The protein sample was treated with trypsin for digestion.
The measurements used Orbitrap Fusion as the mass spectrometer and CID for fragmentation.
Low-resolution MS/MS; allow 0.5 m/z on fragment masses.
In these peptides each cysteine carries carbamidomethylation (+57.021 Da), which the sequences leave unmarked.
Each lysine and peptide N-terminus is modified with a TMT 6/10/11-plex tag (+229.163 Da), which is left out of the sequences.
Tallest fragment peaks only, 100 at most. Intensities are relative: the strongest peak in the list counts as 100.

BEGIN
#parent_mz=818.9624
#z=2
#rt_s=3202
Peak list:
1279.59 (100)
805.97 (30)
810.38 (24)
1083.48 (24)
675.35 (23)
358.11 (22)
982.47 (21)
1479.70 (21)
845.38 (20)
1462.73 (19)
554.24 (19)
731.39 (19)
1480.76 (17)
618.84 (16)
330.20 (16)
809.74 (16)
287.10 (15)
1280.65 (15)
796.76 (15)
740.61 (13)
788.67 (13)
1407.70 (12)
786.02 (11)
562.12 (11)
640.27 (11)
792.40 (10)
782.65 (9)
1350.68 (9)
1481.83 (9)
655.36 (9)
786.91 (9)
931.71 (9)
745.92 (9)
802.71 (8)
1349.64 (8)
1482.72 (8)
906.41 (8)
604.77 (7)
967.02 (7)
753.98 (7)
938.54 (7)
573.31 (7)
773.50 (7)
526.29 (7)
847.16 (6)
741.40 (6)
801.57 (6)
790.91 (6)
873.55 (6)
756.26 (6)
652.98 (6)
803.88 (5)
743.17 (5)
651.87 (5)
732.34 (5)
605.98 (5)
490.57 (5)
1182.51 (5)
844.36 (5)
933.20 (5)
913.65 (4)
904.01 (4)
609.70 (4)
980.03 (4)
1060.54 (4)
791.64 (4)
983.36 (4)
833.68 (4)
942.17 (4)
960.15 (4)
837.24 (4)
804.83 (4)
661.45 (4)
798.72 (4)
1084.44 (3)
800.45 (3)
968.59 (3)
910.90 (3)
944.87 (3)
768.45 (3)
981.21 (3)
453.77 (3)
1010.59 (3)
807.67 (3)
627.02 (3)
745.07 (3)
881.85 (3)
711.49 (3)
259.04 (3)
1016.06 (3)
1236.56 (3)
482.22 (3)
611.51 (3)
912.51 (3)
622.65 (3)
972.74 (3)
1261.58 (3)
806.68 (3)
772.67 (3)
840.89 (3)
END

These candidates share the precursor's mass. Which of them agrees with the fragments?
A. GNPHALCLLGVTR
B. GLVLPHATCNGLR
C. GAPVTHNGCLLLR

C, GAPVTHNGCLLLR. Totals of matched b and y ions: 9 for A, 8 for B and 22 for C.

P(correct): 0.99
Peak identities: a1 259.04, b1 287.10, a2 330.20, b2 358.11, a4 526.29, b4 554.24, b10++ 618.84, y11++ 640.27, b5 655.36, b11++ 675.35, y6 731.39, y6 13C 732.34, b6 792.40, p-H2O++ 809.74, y7 845.38, b7 906.41, y8 982.47, y8 13C 983.36, y9 1083.48, y9 13C 1084.44, y10 1182.51, b10 1236.56, y11-H2O 1261.58, y11 1279.59, y11 13C 1280.65, b11 1349.64, y12 1350.68, b12 1462.73